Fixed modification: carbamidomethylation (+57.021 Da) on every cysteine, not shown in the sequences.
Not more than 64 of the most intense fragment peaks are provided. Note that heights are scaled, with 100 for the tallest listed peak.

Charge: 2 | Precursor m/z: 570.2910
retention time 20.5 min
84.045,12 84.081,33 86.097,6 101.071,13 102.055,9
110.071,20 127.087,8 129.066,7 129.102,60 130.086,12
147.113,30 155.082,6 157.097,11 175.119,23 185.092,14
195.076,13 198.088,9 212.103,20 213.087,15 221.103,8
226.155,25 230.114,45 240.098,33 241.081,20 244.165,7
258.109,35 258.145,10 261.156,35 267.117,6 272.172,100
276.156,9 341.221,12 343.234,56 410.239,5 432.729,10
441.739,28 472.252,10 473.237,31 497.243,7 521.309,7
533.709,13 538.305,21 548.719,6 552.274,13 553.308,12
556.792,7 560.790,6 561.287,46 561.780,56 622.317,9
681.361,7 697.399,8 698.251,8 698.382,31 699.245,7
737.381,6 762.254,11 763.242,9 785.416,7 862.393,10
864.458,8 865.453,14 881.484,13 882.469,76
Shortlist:
* QEPSPKPN(+0.98)NK [0.95]
Modified residues: deamidation on N8; Molecular formula: C48H78N14O18; Theoretical neutral mass: 1138.5619 Da; Mass error: +4.9 ppm; Source protein: Cleavage and polyadenylation specificity factor subunit 7 (CPSF7, Q8N684); Neutral mass: 1138.567 Da
Fragment matches: y8 at 882.47; y1-H2O at 129.10; p-NH3++ at 561.78; p-H2O++ at 561.29; a2 at 230.11; y2 at 261.16; b2 at 258.11; Imm-K-NH3 at 84.08; b2-H2O at 240.10; y4 at 473.24; y6 at 698.38; y1 at 147.11; y8++ at 441.74; int(PK) at 226.16; b2-NH3 at 241.08; int(PN(+0.98)) at 213.09; int(PS) at 185.09; a1 at 101.07; y1-NH3 at 130.09; Imm-E-H2O at 84.05; int(PS-CO) at 157.10; y8-H2O++ at 432.73; b8-NH3 at 862.39; int(PSPKPN(+0.98)) at 622.32; Imm-E at 102.06; y8-H2O at 864.46; y7 at 785.42; y6-NH3 at 681.36; int(PSPK) at 410.24

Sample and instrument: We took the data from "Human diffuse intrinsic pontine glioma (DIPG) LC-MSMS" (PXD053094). Taxonomy: Homo sapiens. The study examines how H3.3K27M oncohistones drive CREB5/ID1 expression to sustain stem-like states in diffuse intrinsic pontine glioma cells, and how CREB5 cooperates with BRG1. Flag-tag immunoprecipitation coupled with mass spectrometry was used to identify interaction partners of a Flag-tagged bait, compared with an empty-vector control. Experimental condition: material: anti-Flag immunoprecipitate from whole-cell lysate; extract: Flag affinity pull-down, SDS-PAGE gel bands. Digestion enzyme: trypsin. Data were collected with HCD fragmentation on Q Exactive HF.